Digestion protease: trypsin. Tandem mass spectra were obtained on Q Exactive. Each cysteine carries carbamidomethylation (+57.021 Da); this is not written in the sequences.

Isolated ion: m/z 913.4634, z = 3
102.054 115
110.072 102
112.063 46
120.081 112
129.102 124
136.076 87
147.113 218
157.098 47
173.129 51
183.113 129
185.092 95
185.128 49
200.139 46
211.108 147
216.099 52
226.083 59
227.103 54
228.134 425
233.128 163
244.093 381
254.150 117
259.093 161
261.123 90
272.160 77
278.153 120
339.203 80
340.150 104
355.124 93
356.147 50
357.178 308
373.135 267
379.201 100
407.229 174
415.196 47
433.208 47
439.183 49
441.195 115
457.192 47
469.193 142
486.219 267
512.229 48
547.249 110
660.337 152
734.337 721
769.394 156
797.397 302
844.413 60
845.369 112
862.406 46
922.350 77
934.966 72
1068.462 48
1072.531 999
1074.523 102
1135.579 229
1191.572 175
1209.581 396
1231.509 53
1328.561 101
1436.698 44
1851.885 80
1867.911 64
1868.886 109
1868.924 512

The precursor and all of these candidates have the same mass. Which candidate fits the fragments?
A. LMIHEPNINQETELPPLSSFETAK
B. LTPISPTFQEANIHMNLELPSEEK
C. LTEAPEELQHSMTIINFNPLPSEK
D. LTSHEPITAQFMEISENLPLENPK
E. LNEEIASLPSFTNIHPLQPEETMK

Which one? E, LNEEIASLPSFTNIHPLQPEETMK. In terms of matched b and y ions, the counts are 3 for A, 1 for B, 2 for C, 1 for D and 13 for E.

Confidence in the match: 0.99
Peak labels: 1072.531 y9+, 734.337 y6+, 1868.924 y16+, 228.134 b2+, 1209.581 y10+, 244.093 internal NE, 357.178 b3+, 373.135 internal NEE, 486.219 b4+, 147.113 y1+, 1191.572 y10-H2O+, 259.093 internal EE, 769.394 y13++, 660.337 internal PSFTNI, 211.108 b2-NH3+, 469.193 b4-NH3+, 129.102 y1-H2O+, 278.153 y2+, 254.150 internal IAS-H2O, 102.054 imm. E, 120.081 imm. F, 845.369 y7-NH3+, 547.249 internal PSFTN, 340.150 b3-NH3+, 110.072 imm. H, 379.201 y3+, 185.092 internal PS, 355.124 internal NEE-H2O, 261.123 y2-NH3+, 1851.885 y16-NH3+, 339.203 internal PLQ, 272.160 internal IAS, 934.966 y16++, 226.083 internal NE-H2O, 227.103 internal PE, 216.099 internal TN, 356.147 internal PEE, 185.128 internal IA, 157.098 internal PS-CO, 457.192 internal PEET, 433.208 internal PSFT, 200.139 a2+, 862.406 y7+